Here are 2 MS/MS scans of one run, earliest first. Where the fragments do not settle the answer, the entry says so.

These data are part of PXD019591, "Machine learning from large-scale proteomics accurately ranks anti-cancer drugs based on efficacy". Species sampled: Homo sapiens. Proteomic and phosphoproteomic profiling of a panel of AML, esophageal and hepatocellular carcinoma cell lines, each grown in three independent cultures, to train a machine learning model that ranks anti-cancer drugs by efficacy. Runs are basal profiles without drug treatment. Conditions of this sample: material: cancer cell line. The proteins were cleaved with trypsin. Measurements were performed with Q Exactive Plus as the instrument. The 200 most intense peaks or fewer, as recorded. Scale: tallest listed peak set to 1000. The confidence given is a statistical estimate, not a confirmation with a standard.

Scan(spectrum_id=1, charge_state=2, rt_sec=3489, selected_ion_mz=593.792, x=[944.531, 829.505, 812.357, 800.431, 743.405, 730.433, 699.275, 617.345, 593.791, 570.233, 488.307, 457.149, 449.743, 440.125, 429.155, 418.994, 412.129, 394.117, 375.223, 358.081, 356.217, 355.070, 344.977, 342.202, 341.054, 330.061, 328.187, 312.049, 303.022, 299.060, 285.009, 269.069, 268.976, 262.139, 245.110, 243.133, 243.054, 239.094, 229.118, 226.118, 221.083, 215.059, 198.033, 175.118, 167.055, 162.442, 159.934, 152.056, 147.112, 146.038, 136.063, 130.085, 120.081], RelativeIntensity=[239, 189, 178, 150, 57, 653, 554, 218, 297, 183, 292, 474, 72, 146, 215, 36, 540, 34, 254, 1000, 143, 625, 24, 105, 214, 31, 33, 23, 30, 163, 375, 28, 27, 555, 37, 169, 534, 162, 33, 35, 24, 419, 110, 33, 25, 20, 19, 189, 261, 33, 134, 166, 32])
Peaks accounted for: none
Best match: unknown

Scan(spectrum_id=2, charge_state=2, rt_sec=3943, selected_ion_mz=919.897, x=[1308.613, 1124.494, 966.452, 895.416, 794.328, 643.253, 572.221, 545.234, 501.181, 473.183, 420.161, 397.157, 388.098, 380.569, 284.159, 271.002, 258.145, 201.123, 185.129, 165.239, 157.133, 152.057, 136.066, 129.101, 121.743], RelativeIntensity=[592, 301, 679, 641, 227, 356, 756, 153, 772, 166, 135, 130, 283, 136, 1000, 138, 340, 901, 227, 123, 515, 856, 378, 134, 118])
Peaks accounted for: 157.133 a2; 185.129 b2; 201.123 y2-H3PO4; 895.416 b8; 966.452 b9; 1308.613 b12
Best match: AISEELDHALNDMTS(+79.97)I 0.65 or AISEELDHALNDMT(+79.97)SI 0.15
Too few site-determining ions to place the modification firmly.